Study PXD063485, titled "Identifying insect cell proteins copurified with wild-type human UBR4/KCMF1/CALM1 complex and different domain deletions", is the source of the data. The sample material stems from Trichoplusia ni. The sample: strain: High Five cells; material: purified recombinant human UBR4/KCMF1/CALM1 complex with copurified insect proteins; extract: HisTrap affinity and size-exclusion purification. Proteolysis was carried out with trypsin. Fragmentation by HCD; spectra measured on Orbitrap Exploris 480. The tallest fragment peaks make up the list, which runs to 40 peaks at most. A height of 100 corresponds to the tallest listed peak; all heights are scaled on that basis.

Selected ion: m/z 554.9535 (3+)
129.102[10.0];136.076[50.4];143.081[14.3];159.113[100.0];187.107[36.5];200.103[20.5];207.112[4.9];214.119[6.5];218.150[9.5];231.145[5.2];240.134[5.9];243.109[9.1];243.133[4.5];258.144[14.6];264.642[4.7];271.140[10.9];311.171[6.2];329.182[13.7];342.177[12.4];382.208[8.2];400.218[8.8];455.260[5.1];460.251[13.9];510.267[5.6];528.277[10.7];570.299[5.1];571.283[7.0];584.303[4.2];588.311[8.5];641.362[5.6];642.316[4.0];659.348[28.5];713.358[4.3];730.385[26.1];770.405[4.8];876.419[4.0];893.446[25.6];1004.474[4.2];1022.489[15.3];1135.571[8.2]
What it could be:
1. SVAAAQIEYAAQNQKA (near certain, 99%)
Elemental formula: C71H115N21O25
Theoretical neutral mass: 1661.8373 Da
Explained intensity: 93%
Bond coverage: 12 of 15
From protein: Eukaryotic translation initiation factor 3 subunit M (LOC113508254, A0A7E5X1G5)
Taxon: Trichoplusia ni
Observed mass: 1661.839 Da
Residues whose order the peaks leave open: S1-V2, N13-Q14, K15-A16
Marked peaks: 159.11 -> a2; 136.08 -> imm. Y; 187.11 -> b2; 659.35 -> y6; 730.39 -> y7; 893.45 -> y8; 200.10 -> internal-AQ; 1022.49 -> y9; 258.14 -> b3; 143.08 -> internal-AA; 460.25 -> y4; 329.18 -> b4; 342.18 -> internal-AAAQ; 271.14 -> internal-AAQ; 528.28 -> b6; 218.15 -> y2; 243.11 -> internal-QN; 400.22 -> b5; 588.31 -> y5; 382.21 -> b5-H2O; 1135.57 -> y10; 571.28 -> y5-NH3; 214.12 -> internal-AAA; 311.17 -> b4-H2O; 240.13 -> b3-H2O; 510.27 -> b6-H2O; 641.36 -> b7; 770.41 -> b8; 243.13 -> internal-IE; 713.36 -> y7-NH3; 1004.47 -> y9-H2O; 876.42 -> y8-NH3; 642.32 -> y6-NH3